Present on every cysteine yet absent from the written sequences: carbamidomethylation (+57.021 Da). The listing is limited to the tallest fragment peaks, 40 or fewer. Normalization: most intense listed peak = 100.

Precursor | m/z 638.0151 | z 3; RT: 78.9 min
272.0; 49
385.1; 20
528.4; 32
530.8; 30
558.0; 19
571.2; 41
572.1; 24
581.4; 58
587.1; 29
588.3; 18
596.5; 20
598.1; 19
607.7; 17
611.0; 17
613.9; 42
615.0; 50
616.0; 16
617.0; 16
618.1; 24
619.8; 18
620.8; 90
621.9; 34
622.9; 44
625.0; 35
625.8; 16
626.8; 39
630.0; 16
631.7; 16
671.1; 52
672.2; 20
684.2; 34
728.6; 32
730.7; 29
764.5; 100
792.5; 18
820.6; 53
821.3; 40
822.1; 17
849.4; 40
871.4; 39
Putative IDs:
* AVVGNAFAGADAALIDALPR (90%)
Calculated mass: 1911.0214 Da; Precursor error: +1.1 ppm; Explained intensity: 35%; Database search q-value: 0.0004; Observed mass: 1911.023 Da; Order not fixed by the main ion series: A1-V2, V3-L14, P19-R20
Peak labels:
  272.0 y2
  385.1 y3
  571.2 y5
  615.0 b14++
  671.1 b15++
  684.2 y6
  728.6 b16++
  764.5 b17++
  821.3 b18++
  871.4 y18++

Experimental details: The protease used was trypsin. Fragmentation | CID. Fragments were measured at unit resolution, so match them within 0.5 m/z.